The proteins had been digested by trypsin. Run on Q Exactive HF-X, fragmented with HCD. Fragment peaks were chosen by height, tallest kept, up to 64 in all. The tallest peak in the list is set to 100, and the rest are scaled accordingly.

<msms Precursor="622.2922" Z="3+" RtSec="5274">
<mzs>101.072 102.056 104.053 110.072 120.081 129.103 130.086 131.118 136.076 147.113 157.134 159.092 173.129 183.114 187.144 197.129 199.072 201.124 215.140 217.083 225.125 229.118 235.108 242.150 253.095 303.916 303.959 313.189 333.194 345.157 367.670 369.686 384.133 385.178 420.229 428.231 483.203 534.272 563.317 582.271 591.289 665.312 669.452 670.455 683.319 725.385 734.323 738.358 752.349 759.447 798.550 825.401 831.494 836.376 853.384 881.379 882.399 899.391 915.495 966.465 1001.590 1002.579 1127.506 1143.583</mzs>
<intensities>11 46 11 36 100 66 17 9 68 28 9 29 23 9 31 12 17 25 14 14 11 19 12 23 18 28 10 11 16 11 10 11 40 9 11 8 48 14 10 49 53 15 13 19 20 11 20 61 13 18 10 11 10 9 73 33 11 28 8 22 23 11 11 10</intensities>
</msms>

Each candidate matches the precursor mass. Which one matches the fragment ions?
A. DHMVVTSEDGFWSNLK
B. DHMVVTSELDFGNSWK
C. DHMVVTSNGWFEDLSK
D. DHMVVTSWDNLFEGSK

DHMVVTSELDFGNSWK, labeled B. Matches (b and y ions) = 8 for A, 16 for B, 10 for C and 6 for D.

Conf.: 99%
Fragment assignments:
147.113 y1
333.194 y2
420.229 y3
534.272 y4
591.289 y5
738.358 y6
369.686 y6++
853.384 y7
966.465 y8
253.095 b2
384.133 b3
483.203 b4
582.271 b5
683.319 b6
899.391 b8
1127.506 b10
129.103 y1-H2O
130.086 y1-NH3
665.312 b6-H2O
752.349 b7-H2O
881.379 b8-H2O
173.129 internal VT-CO
183.114 internal VT-H2O
199.072 internal SE-H2O
201.124 internal VT
217.083 internal SE
229.118 internal LD
102.056 E immonium
104.053 M immonium
110.072 H immonium
120.081 F immonium
159.092 W immonium